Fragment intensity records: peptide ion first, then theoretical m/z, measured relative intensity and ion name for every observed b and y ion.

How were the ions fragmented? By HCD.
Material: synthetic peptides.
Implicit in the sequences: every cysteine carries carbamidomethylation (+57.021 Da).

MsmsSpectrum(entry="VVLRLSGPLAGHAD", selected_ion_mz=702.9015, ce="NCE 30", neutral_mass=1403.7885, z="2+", mz_array=np.array([199.144, 342.141, 399.162, 468.329, 470.199, 581.413, 600.864, 603.833, 636.383, 653.367, 668.445, 680.336, 725.467, 737.358, 935.604, 1006.641, 1063.662]), intensity_array=np.array([43, 304, 304, 87, 174, 43, 1000, 87, 696, 43, 130, 43, 87, 43, 217, 435, 913]), annotation=["b2", "y3", "y4", "b4", "y5", "b5", "b12(2+)", "y12(2+)", "b13(2+)", "y13(2+)", "b6", "y7", "b7", "y8", "b9", "b10", "b11"])

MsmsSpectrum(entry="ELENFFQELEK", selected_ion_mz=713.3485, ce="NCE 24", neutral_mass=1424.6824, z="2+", mz_array=np.array([147.113, 243.134, 276.155, 372.177, 389.239, 470.742, 486.219, 518.282, 527.764, 592.285, 633.288, 646.341, 648.827, 780.356, 793.409, 908.415, 940.477, 1054.520, 1150.542, 1183.563, 1279.584]), intensity_array=np.array([210, 320, 230, 120, 180, 40, 50, 310, 60, 110, 120, 480, 50, 20, 1000, 30, 420, 480, 20, 420, 10]), annotation=["y1", "b2", "y2", "b3", "y3", "y7(2+)", "b4", "y4", "y8(2+)", "y9(2+)", "b5", "y5", "y10(2+)", "b6", "y6", "b7", "y7", "y8", "b9", "y9", "b10"])

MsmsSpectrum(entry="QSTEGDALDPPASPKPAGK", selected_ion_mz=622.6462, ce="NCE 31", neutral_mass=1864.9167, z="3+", mz_array=np.array([147.113, 204.134, 216.098, 372.224, 426.751, 446.188, 475.277, 532.790, 597.372, 618.237, 624.851, 684.404, 689.274, 710.875, 755.441, 825.920, 852.494, 917.385, 949.547, 1064.573]), intensity_array=np.array([20, 20, 40, 70, 130, 10, 1000, 40, 60, 20, 20, 50, 40, 30, 50, 10, 190, 50, 230, 30]), annotation=["y1", "y2", "b2", "y4", "y9(2+)", "b4", "y10(2+)", "y11(2+)", "y6", "b6", "y13(2+)", "y7", "b7", "y15(2+)", "y8", "y17(2+)", "y9", "b9", "y10", "y11"])